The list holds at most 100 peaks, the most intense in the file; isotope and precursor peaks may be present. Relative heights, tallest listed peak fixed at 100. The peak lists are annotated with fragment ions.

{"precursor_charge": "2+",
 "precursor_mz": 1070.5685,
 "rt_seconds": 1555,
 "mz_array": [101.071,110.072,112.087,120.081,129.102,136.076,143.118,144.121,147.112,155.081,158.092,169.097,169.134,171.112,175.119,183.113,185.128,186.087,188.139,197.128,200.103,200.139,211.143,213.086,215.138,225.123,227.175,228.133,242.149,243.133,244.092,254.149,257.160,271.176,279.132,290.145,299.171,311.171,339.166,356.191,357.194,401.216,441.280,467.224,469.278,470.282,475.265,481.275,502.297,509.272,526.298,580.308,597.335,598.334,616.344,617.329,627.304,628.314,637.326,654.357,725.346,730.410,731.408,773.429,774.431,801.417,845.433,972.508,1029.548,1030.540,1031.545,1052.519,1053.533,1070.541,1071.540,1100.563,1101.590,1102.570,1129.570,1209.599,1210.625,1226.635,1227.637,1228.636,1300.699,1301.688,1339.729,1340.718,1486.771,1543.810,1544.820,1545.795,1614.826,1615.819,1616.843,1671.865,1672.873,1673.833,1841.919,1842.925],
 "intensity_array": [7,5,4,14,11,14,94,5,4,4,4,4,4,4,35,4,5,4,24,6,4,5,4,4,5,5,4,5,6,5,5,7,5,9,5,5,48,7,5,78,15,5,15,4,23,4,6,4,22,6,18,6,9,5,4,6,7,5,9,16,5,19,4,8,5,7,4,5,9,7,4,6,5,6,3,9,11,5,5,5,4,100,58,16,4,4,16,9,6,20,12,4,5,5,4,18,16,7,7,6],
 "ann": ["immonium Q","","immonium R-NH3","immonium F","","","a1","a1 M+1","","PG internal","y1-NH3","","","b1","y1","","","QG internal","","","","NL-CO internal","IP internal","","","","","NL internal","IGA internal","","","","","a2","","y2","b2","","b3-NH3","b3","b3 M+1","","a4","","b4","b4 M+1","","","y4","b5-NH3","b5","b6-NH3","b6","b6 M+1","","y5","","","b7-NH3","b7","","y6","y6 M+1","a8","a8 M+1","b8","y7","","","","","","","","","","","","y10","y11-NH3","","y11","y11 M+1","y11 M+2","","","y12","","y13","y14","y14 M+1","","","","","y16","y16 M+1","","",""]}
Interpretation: (+57.02)-IQGIGAGFIPGNLDLDLVDR (prob. 85%) or anything else (prob. 15%)
Matched intensity: 73%
Neutral mass: 2139.122 Da
Residues whose order the peaks leave open: G11-L13, L17-V18

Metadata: The proteins underwent trypsin digestion. Spectra were acquired by HCD fragmentation; the instrument was Q Exactive HF.